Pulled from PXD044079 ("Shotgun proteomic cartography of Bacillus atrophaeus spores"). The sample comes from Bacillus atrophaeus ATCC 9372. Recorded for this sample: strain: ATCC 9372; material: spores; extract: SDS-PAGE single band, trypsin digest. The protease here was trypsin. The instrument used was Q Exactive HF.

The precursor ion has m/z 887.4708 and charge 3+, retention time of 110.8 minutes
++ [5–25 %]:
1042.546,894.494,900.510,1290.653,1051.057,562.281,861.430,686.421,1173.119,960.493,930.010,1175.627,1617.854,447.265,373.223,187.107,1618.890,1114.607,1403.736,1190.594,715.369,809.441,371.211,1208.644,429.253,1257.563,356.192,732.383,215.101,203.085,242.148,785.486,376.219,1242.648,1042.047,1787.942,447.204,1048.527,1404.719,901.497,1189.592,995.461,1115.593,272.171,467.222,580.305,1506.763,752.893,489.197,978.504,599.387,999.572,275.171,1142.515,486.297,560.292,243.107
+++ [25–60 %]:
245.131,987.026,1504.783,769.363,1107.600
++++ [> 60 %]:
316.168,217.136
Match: MLAMLQNAGLITLDSKVEAVDATQK (prob. 99%)
Modifications: none; Elemental formula: C114H198N30O38S2; Precursor mass error: -0.7 ppm; Bond coverage: 18 of 24; Taxon: Bacillus atrophaeus; Order not fixed by the main ion series: M1-L2, G9-L10, S15-K16, A19-V20, D21-A22, Q24-K25
Assignments: 275.17 -> y2+, 376.22 -> y3+, 562.28 -> y5+, 732.38 -> y7+, 861.43 -> y8+, 960.49 -> y9+, 1175.63 -> y11+, 1290.65 -> y12+, 1403.74 -> y13+, 1504.78 -> y14+, 752.89 -> y14++, 1617.85 -> y15+, 809.44 -> y15++, 894.49 -> y17++, 930.01 -> y18++, 987.03 -> y19++, 1051.06 -> y20++, 1173.12 -> y22++, 1208.64 -> y23++, 245.13 -> b2+, 316.17 -> b3+, 447.20 -> b4+, 560.29 -> b5+, 715.37 -> y7-NH3+, 978.50 -> y19-NH3++, 1042.05 -> y20-H2O++, 1042.55 -> y20-NH3++, 217.14 -> a2+, 187.11 -> int(VD-CO), 203.09 -> int(AM), 215.10 -> int(VD), 242.15 -> int(LQ), 243.11 -> int(QN), 356.19 -> int(LQN), 429.25 -> int(LAML)
Probable second peptide in the scan: HVGQFEAPEFDYQDVDVSLITPR, charge 3, m/z 888.10; its peaks: 272.17 -> y2+, 599.39 -> y5+, 686.42 -> y6+, 769.36 -> b7+, 785.49 -> y7+, 900.51 -> y8+, 995.46 -> b9+, 1114.61 -> y10+